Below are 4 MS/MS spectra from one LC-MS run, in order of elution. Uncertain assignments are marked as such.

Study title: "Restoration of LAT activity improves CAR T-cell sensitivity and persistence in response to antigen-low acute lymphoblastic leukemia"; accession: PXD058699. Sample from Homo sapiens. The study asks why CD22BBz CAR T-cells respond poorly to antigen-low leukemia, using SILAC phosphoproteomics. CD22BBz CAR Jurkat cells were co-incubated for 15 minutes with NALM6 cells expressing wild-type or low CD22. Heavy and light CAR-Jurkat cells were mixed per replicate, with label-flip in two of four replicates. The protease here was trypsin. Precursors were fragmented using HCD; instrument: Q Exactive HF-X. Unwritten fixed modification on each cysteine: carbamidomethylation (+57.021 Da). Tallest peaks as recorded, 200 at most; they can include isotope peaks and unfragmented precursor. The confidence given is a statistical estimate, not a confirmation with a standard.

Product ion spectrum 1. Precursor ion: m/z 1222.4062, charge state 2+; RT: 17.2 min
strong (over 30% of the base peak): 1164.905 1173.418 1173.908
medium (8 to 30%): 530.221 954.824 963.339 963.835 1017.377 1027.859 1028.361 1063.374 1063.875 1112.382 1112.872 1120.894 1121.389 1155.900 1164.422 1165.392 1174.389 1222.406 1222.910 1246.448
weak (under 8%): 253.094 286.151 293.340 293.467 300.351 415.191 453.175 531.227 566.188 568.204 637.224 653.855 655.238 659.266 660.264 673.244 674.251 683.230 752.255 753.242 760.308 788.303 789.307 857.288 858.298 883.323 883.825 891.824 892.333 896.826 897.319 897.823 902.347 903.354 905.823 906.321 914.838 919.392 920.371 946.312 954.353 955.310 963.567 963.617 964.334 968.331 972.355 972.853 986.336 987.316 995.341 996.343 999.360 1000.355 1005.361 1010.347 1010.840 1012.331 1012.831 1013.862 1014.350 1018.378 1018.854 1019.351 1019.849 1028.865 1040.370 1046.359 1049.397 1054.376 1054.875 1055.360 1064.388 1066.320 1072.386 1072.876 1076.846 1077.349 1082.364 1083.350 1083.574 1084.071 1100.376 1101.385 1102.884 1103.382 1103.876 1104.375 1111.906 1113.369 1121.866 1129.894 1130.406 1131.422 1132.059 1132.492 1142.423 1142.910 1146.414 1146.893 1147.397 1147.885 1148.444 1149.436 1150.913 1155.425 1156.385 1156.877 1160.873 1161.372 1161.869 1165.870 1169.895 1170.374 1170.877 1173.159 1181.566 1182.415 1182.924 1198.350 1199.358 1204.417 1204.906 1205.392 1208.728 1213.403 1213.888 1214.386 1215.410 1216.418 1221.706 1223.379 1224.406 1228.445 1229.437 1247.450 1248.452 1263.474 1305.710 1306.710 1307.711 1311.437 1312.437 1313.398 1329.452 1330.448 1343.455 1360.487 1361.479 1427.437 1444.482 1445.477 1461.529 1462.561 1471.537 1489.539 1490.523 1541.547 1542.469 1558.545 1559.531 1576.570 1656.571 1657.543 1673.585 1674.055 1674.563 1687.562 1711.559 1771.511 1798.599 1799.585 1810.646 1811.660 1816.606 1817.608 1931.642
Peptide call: REEDEENDNDNES[+79.9663]DHDEADS
Reliability: 0.99
Also possible: n/a
Molecular formula: C87H127N28O53P | Precursor mass error: +5.6 ppm | Precursor neutral mass: 2442.798 Da
Peak assignments: internal DH = 253.094 | b2 = 286.151 | b3 = 415.191 | internal HDEA = 453.175 | b4 = 530.221 | b4 iso1 = 531.227 | y6-H2O = 655.238 | b5 = 659.266 | b5 iso1 = 660.264 | y6 = 673.244 | y6 iso1 = 674.251 | a6 = 760.308 | b6 = 788.303 | b6 iso1 = 789.307 | y8-H3PO4 = 857.288 | y8-H3PO4 iso1 = 858.298 | b7 = 902.347 | b7 iso1 = 903.354 | b15-H3PO4²⁺ = 905.823 | b15-H3PO4²⁺ iso1 = 906.321 | b15-NH3²⁺ = 946.312 | b15²⁺ = 954.824 | b16-H3PO4²⁺ = 963.339 | b16-H3PO4²⁺ iso1 = 963.835 | b16-H3PO4²⁺ iso2 = 964.334 | y9-H3PO4 = 986.336 | b8-H2O = 999.360 | b8-NH3 = 1000.355 | b16²⁺ = 1012.331 | b16²⁺ iso1 = 1012.831 | b8 = 1017.377 | b8 iso1 = 1018.378 | b17-H3PO4²⁺ = 1027.859 | b17-H3PO4²⁺ iso1 = 1028.361 | b17-H3PO4²⁺ iso2 = 1028.865 | b18-H3PO4²⁺ = 1063.374 | b18-H3PO4²⁺ iso1 = 1063.875 | y9-H2O = 1066.320 | b17²⁺ = 1076.846 | b17²⁺ iso1 = 1077.349 | y10-H3PO4 = 1100.376 | y10-H3PO4 iso1 = 1101.385 | b18-H2O²⁺ = 1103.382 | b18-H2O²⁺ iso1 = 1103.876 | b18-H2O²⁺ iso2 = 1104.375 | b18²⁺ = 1112.382 | b19-H3PO4²⁺ = 1120.894 | b19-H3PO4²⁺ iso1 = 1121.389 | b9 = 1131.422 | b19-H2O²⁺ = 1160.873 | b19-H2O²⁺ iso1 = 1161.372 | b19-H2O²⁺ iso2 = 1161.869 | b19²⁺ = 1169.895 | parent-H3PO4²⁺ = 1173.418 | y10 = 1198.350 | y10 iso1 = 1199.358 | parent-H2O²⁺ = 1213.403 | parent-NH3²⁺ = 1213.888 | parent-NH3²⁺ iso1 = 1214.386 | y11-H3PO4 = 1215.410 | y11-H3PO4 iso1 = 1216.418 | parent²⁺ = 1222.406 | parent²⁺ iso1 = 1222.910 | b10-H2O = 1228.445 | b10-NH3 = 1229.437 | b10 = 1246.448 | b10 iso1 = 1247.450 | b10 iso2 = 1248.452 | y11 = 1313.398 | y12-H3PO4 = 1329.452 | y12-H3PO4 iso1 = 1330.448 | b11-NH3 = 1343.455 | b11 = 1360.487 | b11 iso1 = 1361.479 | y12 = 1427.437 | y13-H3PO4 = 1444.482 | y13-H3PO4 iso1 = 1445.477 | b12-H2O = 1471.537 | b12 = 1489.539 | y13 = 1542.469 | b13-H3PO4 = 1558.545 | b14-H3PO4 = 1673.585 | y15-H3PO4 = 1687.562 | b15-H3PO4 = 1810.646 | b15-H3PO4 iso1 = 1811.660 | y16-H3PO4 = 1816.606 | y16-H3PO4 iso1 = 1817.608 | y17-H3PO4 = 1931.642

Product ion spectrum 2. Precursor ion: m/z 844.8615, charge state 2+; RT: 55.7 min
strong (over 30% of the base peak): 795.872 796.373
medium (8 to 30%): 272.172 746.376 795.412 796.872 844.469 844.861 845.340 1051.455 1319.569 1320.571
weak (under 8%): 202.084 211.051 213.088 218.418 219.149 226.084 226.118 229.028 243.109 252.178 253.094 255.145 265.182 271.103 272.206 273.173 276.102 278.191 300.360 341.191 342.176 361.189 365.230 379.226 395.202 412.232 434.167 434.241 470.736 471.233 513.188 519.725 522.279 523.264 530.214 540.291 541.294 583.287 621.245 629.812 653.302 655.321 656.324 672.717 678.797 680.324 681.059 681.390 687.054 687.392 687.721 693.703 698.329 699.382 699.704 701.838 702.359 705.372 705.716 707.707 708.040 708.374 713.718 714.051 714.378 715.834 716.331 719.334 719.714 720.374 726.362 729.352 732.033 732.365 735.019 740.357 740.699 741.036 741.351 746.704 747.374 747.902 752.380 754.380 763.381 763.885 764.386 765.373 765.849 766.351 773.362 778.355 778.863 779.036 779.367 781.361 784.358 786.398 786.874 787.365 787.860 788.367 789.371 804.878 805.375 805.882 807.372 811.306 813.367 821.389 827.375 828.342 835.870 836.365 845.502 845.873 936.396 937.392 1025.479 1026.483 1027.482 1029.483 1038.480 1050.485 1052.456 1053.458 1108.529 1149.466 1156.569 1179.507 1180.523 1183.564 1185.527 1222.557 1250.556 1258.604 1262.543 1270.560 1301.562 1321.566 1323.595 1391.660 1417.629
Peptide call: MGSIFDREDQAS[+79.9663]PR
Reliability: 0.90
Also possible: n/a
Molecular formula: C66H106N21O27PS | Precursor mass error: +3.5 ppm | Precursor neutral mass: 1687.708 Da
Peak assignments: y2-NH3 = 255.145 | y2 = 272.172 | y2 iso1 = 273.173 | b3 = 276.102 | y3-H3PO4 = 341.191 | y4-H3PO4 = 412.232 | y8-H3PO4²⁺ = 470.736 | y8-H3PO4²⁺ iso1 = 471.233 | y8²⁺ = 519.725 | y5-H3PO4 = 540.291 | y5-H3PO4 iso1 = 541.294 | y5-NH3 = 621.245 | y6-H3PO4 = 655.321 | y6-H3PO4 iso1 = 656.324 | y12-H3PO4²⁺ = 701.838 | y7-H3PO4 = 784.358 | parent-H3PO4²⁺ = 795.872 | parent-H3PO4²⁺ iso1 = 796.373 | parent-H3PO4²⁺ iso2 = 796.872 | b7 = 807.372 | parent-H2O²⁺ = 835.870 | parent-H2O²⁺ iso1 = 836.365 | parent²⁺ = 844.861 | b9 = 1051.455 | b9 iso1 = 1052.456 | b9 iso2 = 1053.458 | b10 = 1179.507 | a11 = 1222.557 | b11 = 1250.556 | b12-H3PO4 = 1319.569 | b12-H3PO4 iso1 = 1320.571 | b12-H3PO4 iso2 = 1321.566

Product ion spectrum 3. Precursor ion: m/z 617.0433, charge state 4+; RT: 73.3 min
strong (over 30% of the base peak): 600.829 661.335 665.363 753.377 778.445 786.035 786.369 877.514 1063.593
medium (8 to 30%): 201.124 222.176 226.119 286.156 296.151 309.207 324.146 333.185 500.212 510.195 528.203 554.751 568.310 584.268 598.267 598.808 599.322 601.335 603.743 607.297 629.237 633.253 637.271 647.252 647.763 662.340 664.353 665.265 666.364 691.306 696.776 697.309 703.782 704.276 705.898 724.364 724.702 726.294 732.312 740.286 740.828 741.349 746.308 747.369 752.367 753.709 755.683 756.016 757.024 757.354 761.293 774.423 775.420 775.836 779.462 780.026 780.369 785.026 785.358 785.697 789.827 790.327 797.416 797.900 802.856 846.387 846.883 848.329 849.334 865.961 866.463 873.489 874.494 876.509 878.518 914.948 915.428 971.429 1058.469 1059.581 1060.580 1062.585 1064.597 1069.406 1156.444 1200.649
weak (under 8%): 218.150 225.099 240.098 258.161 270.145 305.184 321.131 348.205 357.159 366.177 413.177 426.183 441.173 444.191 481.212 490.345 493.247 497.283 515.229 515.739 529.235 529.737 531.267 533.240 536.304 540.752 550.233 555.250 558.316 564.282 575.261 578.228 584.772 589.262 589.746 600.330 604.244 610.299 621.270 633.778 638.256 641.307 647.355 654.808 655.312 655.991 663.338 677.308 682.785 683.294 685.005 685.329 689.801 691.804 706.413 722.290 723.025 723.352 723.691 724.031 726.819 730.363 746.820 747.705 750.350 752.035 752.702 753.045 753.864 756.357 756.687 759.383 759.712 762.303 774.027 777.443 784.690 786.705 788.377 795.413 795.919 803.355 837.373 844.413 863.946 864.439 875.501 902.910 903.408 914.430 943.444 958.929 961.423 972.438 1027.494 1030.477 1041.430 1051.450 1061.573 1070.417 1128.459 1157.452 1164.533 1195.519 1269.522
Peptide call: LSSESHHGGS[+79.9663]PIHWVLPAGMSAK
Reliability: 0.75
Also possible: LSSES[+79.9663]HHGGSPIHWVLPAGMSAK (0.05); LSS[+79.9663]ESHHGGSPIHWVLPAGMSAK (0.05)
Precursor neutral mass: 2464.144 Da
Peak assignments (best match): b2 = 201.124 | y2 = 218.150 | b3-H2O = 270.145 | y3 = 305.184 | b10-H3PO4²⁺ = 481.212 | y5 = 493.247 | y6 = 564.282 | y11²⁺ = 598.808 | b13-H3PO4²⁺ = 654.808 | b13-H3PO4²⁺ iso1 = 655.312 | y7 = 661.335 | y7 iso1 = 662.340 | y7 iso2 = 663.338 | b19³⁺ = 677.308 | y21³⁺ = 755.683 | y21³⁺ iso1 = 756.016 | y21³⁺ iso2 = 756.357 | y21³⁺ iso3 = 756.687 | y8 = 774.423 | y8 iso1 = 775.420 | y22³⁺ = 784.690 | y22³⁺ iso1 = 785.026 | y22³⁺ iso2 = 785.358 | y22³⁺ iso3 = 785.697 | y16-H3PO4²⁺ = 795.413 | y16-H3PO4²⁺ iso1 = 795.919 | b15-H2O²⁺ = 837.373 | y16²⁺ = 844.413 | b15²⁺ = 846.387 | b15²⁺ iso1 = 846.883 | y17-H3PO4²⁺ = 863.946 | y9 = 873.489 | y9 iso1 = 874.494 | y9 iso2 = 875.501 | b16²⁺ = 902.910 | b16²⁺ iso1 = 903.408 | b10-H3PO4 = 961.423 | b11-H3PO4 = 1058.469 | y10 = 1059.581 | y10 iso1 = 1060.580 | b11 = 1156.444 | b11 iso1 = 1157.452 | b12 = 1269.522

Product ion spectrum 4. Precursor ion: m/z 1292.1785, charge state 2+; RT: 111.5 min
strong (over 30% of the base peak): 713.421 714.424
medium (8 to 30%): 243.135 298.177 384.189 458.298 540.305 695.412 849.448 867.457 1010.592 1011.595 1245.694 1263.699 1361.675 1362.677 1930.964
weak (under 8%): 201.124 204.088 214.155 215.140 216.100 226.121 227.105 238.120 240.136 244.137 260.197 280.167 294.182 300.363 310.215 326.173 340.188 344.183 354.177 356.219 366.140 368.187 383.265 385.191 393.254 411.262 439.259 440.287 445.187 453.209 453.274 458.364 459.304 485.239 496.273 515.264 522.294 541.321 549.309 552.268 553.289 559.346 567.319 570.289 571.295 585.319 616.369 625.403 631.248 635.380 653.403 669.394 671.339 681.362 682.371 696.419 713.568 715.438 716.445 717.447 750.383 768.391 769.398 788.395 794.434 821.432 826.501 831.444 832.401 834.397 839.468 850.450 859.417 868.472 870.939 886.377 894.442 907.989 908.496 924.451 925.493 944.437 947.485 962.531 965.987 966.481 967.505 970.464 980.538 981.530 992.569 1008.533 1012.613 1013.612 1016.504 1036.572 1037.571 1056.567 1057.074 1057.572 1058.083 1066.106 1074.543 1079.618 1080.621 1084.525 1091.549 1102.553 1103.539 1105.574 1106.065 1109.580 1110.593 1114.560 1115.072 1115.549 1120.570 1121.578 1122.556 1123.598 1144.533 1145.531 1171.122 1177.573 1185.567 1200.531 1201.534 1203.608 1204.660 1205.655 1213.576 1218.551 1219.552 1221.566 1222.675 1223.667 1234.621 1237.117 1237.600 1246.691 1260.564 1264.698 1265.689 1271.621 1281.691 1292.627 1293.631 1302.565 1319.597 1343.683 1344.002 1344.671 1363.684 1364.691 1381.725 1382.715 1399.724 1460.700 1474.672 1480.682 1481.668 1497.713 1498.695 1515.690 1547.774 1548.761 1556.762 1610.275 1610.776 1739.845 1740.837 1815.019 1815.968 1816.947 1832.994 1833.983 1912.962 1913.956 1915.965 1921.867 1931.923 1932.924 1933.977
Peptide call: IEIPVTPTGQSVPSS[+79.9663]PSIPGTPTLK
Reliability: 0.95
Also possible: n/a
Molecular formula: C112H188N27O40P | Precursor mass error: +7.0 ppm | Precursor neutral mass: 2582.342 Da
Peak assignments: internal VT = 201.124 | a2 = 215.140 | internal QS = 216.100 | b2 = 243.135 | b2 iso1 = 244.137 | y2 = 260.197 | internal PVT-H2O = 280.167 | internal PVT = 298.177 | internal IPV = 310.215 | internal EIP = 340.188 | b3 = 356.219 | internal PTGQ = 384.189 | internal PTGQ iso1 = 385.191 | internal IPVT = 411.262 | internal EIPV = 439.259 | y4-H2O = 440.287 | b4 = 453.274 | y4 = 458.298 | y4 iso1 = 459.304 | y5 = 559.346 | internal PGTPTL = 567.319 | internal PTGQSV = 570.289 | internal PTGQSV iso1 = 571.295 | y6 = 616.369 | b6-H2O = 635.380 | y7-H2O = 695.412 | y7-H2O iso1 = 696.419 | y7 = 713.421 | y7 iso1 = 714.424 | y8 = 826.501 | y18-H3PO4²⁺ = 868.472 | y19²⁺ = 965.987 | y19²⁺ iso1 = 966.481 | y20-H3PO4²⁺ = 967.505 | y10-H2O = 992.569 | y10 = 1010.592 | y10 iso1 = 1011.595 | y20²⁺ = 1016.504 | b10 = 1036.572 | b10 iso1 = 1037.571 | y11-H3PO4 = 1079.618 | y11-H3PO4 iso1 = 1080.621 | y22²⁺ = 1114.560 | y22²⁺ iso1 = 1115.072 | b11 = 1123.598 | y23²⁺ = 1171.122 | y11 = 1177.573 | b12-H2O = 1204.660 | b12-H2O iso1 = 1205.655 | b12 = 1222.675 | b12 iso1 = 1223.667 | y13-H3PO4 = 1263.699 | y13-H3PO4 iso1 = 1264.698 | y13-H2O = 1343.683 | y13 = 1361.675 | y13 iso1 = 1362.677 | y13 iso2 = 1363.684 | y13 iso3 = 1364.691 | y15 = 1547.774 | b17-H2O = 1739.845 | b17-H2O iso1 = 1740.837 | y19-H3PO4 = 1832.994 | y19-H3PO4 iso1 = 1833.983 | y19-H2O = 1912.962 | y19-H2O iso1 = 1913.956 | y19 = 1930.964